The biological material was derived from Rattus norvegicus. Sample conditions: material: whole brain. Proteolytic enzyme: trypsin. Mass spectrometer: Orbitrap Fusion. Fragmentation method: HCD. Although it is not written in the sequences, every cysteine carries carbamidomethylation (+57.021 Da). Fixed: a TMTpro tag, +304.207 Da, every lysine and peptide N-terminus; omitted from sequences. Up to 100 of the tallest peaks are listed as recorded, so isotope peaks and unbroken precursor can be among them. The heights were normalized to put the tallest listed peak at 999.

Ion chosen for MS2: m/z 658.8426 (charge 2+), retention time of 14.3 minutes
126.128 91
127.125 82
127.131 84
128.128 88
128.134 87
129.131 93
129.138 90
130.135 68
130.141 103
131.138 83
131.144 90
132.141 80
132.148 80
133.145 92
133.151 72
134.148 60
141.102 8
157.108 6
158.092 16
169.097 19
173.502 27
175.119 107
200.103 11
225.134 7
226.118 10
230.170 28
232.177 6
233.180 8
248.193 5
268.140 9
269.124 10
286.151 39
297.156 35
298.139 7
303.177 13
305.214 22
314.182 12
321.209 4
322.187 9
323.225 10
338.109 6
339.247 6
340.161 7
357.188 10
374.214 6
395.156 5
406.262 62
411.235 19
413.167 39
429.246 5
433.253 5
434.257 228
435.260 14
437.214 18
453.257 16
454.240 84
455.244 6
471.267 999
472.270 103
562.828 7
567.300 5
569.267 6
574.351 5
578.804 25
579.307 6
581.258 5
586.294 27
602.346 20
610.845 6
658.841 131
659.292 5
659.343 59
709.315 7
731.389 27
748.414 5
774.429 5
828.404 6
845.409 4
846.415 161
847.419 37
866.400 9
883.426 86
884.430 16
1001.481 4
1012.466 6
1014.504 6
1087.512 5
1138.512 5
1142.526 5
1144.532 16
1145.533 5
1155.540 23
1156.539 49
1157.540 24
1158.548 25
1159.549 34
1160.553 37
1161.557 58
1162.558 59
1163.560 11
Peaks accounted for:
m/z 175.119: y1 +R
m/z 303.177: y2 +Q
m/z 374.214: y3 +A
m/z 471.267: y4 +P
m/z 586.294: y5 +D
m/z 883.426: y8 +PAE
m/z 434.257: b1 +E
m/z 602.346: b3 +PA
m/z 731.389: b4 +E
m/z 846.415: b5 +D
m/z 1014.504: b7 +PA
m/z 157.108: y1-H2O
m/z 158.092: y1-NH3
m/z 286.151: y2-NH3
m/z 357.188: y3-NH3
m/z 453.257: y4-H2O
m/z 454.240: y4-NH3
m/z 569.267: y5-NH3
m/z 866.400: y8-NH3
m/z 828.404: b5-H2O
m/z 406.262: a1
m/z 574.351: a3
m/z 658.841: p++
m/z 141.102: int PA-CO
m/z 169.097: int PA
m/z 200.103: int AQ
m/z 297.156: int PAQ
m/z 298.139: int PAE
m/z 413.167: int PAED
m/z 581.258: int PAEDPA
m/z 305.214: cleaved tag
m/z 126.128: reporter ion
m/z 127.125: reporter ion
m/z 127.131: reporter ion
m/z 128.128: reporter ion
m/z 128.134: reporter ion
m/z 129.131: reporter ion
m/z 129.138: reporter ion
m/z 130.135: reporter ion
m/z 130.141: reporter ion
m/z 131.138: reporter ion
m/z 131.144: reporter ion
m/z 132.141: reporter ion
m/z 132.148: reporter ion
m/z 133.145: reporter ion
m/z 133.151: reporter ion
m/z 134.148: reporter ion
m/z 435.260: b1 isotope
m/z 455.244: y4-NH3 isotope
m/z 472.270: y4 isotope
m/z 659.343: p++ isotope
m/z 847.419: b5 isotope
m/z 884.430: y8 isotope
Proposed peptide: EPAEDPAQR
Estimated confidence: 0.99
Modifications: only the fixed ones
Share of listed intensity explained: 85%
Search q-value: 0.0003
Protein's organism: Rattus norvegicus
Measured neutral mass: 1315.671 Da